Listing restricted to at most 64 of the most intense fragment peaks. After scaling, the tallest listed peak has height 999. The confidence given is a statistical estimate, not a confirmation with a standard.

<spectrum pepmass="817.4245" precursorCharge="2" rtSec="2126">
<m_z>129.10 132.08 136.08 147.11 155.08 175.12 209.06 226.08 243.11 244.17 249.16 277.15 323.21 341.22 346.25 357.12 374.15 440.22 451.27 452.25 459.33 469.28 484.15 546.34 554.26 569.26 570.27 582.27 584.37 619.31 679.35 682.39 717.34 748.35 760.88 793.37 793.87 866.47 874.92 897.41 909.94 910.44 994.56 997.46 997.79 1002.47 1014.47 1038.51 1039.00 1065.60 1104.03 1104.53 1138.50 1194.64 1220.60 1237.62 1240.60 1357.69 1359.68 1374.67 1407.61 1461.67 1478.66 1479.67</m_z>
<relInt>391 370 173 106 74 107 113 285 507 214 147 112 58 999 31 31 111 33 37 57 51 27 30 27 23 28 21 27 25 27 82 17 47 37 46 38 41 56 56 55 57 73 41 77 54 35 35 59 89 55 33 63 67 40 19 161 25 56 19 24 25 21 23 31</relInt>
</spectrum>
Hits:
  LYYEAKEYDLAKK (prob. 99%)
Mods: none
Precursor mass error: -3.4 ppm
Source protein: E3 SUMO-protein ligase RanBP2 (Ranbp2, Q9ERU9)
Residues: 35-47
Species: Mus musculus
Residues the ladder does not order: E7-D9, A11-K12
Fragment assignments:
| m/z | ion |
|---|---|
| 129.10 | y(1)-H2O |
| 136.08 | immonium Y |
| 147.11 | y(1) |
| 249.16 | a(2) |
| 277.15 | b(2) |
| 346.25 | y(3) |
| 440.22 | b(3) |
| 459.33 | y(4) |
| 569.26 | b(4) |
| 679.35 | y(11)^2 |
| 760.88 | y(12)^2 |
| 866.47 | y(7) |
| 994.56 | y(8) |
| 1065.60 | y(9) |
| 1194.64 | y(10) |
| 1357.69 | y(11) |
Looks chimeric with: NQMGSLATANSHPTNNENVQPPK (3+), giving b(2) 243.11, y(2) 244.17, y(3) 341.22, b(3) 374.15, y(4) 469.28, y(6) 682.39, y(11) 1237.62, y(12) 1374.67

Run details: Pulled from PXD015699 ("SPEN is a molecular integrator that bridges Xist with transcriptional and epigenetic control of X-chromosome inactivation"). The sample derives from Mus musculus. Proteolytic enzyme: trypsin. The peptide ions were fragmented by HCD; the mass spectrometer was Q Exactive HF-X.